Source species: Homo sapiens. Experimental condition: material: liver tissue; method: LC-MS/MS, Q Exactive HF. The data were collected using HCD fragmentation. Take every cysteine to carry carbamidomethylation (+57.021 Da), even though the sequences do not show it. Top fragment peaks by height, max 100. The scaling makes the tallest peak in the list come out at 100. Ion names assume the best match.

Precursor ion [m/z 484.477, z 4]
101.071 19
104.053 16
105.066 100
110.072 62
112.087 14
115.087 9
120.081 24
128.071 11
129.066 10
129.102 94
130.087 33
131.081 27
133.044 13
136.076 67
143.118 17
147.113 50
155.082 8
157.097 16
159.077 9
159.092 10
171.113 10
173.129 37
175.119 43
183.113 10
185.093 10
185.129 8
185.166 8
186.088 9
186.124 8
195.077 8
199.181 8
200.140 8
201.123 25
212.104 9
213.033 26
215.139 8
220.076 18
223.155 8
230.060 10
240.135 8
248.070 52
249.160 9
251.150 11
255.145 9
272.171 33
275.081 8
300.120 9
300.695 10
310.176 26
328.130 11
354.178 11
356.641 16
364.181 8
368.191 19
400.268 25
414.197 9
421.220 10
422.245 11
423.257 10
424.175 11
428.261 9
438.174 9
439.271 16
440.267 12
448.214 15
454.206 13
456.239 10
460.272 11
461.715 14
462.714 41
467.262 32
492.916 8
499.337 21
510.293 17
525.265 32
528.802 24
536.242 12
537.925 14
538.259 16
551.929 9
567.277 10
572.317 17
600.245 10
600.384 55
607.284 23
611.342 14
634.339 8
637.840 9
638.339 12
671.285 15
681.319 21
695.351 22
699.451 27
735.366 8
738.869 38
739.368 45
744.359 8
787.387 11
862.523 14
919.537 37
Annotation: 175.119 (y1); 272.171 (y2); 400.268 (y3); 499.337 (y4); 600.384 (y5); 300.695 (y5^2); 699.451 (y6); 862.523 (y7); 919.537 (y8); 460.272 (y8^2); 528.802 (y9^2); 572.317 (y10^2); 637.840 (y11^2); 695.351 (y12^2); 738.869 (y13^2); 492.916 (y13^3); 787.387 (y14^2); 525.265 (y14^3); 248.070 (b2); 255.145 (y2-NH3); 230.060 (b2-H2O); 220.076 (a2); 300.120 (int PSD); 104.053 (imm. M); 110.072 (imm. H); 112.087 (imm. R-NH3); 133.044 (imm. C(cam)); 136.076 (imm. Y); 638.339 (y11^2 isotope); 739.368 (y13^2 isotope)
What it could be: {"SCNPSDMSHGYVTVKPR": 0.99}
Elemental formula: C80H127N25O27S2
Bond coverage: 15 of 16
Species: Homo sapiens
Measured neutral mass: 1933.879 Da
Order not fixed by the main ion series: S1-C2